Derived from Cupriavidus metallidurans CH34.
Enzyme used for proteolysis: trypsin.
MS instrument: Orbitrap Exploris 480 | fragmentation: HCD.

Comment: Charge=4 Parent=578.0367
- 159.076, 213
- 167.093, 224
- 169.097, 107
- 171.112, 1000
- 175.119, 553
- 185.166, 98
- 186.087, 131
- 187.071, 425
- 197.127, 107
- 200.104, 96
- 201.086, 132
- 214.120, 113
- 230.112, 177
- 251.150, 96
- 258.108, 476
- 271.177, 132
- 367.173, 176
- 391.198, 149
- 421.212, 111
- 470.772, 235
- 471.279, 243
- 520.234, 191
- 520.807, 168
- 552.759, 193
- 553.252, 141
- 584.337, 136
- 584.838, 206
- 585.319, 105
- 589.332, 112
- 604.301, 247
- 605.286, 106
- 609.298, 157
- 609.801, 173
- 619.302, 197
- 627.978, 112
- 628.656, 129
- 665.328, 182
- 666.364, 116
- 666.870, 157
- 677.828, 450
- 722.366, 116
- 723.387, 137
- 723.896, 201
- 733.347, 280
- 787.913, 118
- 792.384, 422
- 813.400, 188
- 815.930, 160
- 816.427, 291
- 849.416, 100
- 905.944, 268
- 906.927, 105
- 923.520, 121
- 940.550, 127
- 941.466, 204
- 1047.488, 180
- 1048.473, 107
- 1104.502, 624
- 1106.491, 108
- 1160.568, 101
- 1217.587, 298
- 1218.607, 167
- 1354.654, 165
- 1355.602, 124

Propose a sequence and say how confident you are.
VAAGEAGGITQHIGAYH[+57.0215]VETDR (high)

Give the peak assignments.
internal GE-CO at 159.076, b2+ at 171.112, y1+ at 175.119, internal AGG at 186.087, internal GE at 187.071, internal AAG at 200.104, internal EA at 201.086, internal TQ at 230.112, internal HI at 251.150, internal AGE at 258.108, internal TQH at 367.173, y3+ at 391.198, y4+ at 520.234, y9++ at 552.759, y16+++ at 604.301, y10++ at 609.298, y10++ isotope at 609.801, y5+ at 619.302, y17+++ at 627.978, y11++ at 677.828, y12-NH3++ at 733.347, y13++ at 792.384, y6+ at 813.400, y16++ at 905.944, y17++ at 941.466, y8+ at 1047.488, y9+ at 1104.502, y10+ at 1217.587, y11+ at 1354.654

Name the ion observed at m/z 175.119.
That's y1+ at m/z 175.119, in other words the last residue (R), charge 1+.